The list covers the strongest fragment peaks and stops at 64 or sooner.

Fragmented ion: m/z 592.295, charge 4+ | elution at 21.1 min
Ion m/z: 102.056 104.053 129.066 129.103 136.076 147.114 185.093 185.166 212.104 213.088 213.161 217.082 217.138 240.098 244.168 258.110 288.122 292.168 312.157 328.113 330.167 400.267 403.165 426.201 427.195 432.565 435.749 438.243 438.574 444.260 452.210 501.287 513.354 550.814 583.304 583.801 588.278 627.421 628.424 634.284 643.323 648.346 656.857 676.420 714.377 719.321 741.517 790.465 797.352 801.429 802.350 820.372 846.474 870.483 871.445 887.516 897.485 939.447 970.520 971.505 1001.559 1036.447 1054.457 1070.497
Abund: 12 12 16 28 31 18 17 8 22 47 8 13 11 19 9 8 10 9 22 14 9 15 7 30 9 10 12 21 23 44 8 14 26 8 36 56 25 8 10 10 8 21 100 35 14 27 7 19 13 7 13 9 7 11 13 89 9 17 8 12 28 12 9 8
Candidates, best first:
* EQYKGMTTDPDVNPNYIRPK, 99%
PTMs: none; Molecular formula: C103H160N28O34S; Calculated monoisotopic mass: 2365.1372 Da; From protein: Adenylylsulfate reductase subunit A (SAMN02745219_03058, A0A1M6L506); Location: 483-502; Observed mass: 2365.151 Da; Peptide ends: one end was not made by the enzyme; Order not shown by the fragments: E1-Q2, Y3-T8, P10-D11
Annotated peaks: 147.114 = y1 | 244.168 = y2 | 400.267 = y3 | 513.354 = y4 | 676.420 = y5 | 790.465 = y6 | 887.516 = y7 | 444.260 = y7(2+) | 1001.559 = y8 | 501.287 = y8(2+) | 550.814 = y9(2+) | 656.857 = y11(2+) | 438.243 = y11(3+) | 714.377 = y12(2+) | 258.110 = b2 | 1054.457 = b9 | 129.103 = y1-H2O | 870.483 = y7-NH3 | 435.749 = y7-NH3(2+) | 648.346 = y11-NH3(2+) | 240.098 = b2-H2O | 403.165 = b3-H2O | 588.278 = b5-H2O | 719.321 = b6-H2O | 820.372 = b7-H2O | 1036.447 = b9-H2O | 102.056 = a1 | 185.093 = internal-DP-CO | 212.104 = internal-NP | 213.088 = internal-DP | 217.082 = internal-TD | 292.168 = internal-YK | 312.157 = internal-PDV | 426.201 = internal-PDVN | 104.053 = immonium M | 136.076 = immonium Y | 438.574 = y11(3+) M+1

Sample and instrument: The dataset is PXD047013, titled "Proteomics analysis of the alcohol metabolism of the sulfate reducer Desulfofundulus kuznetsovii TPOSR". The sample comes from Desulfofundulus sp. TPOSR. Sample conditions: strain: TPOSR (DSM 110707); genome: GCF_011393055.1; material: cells; treatment: lactate (20 mM) as electron donor; time: mid-exponential phase. The enzyme used for digestion was trypsin. Precursors were fragmented using HCD; instrument: Orbitrap Exploris 480.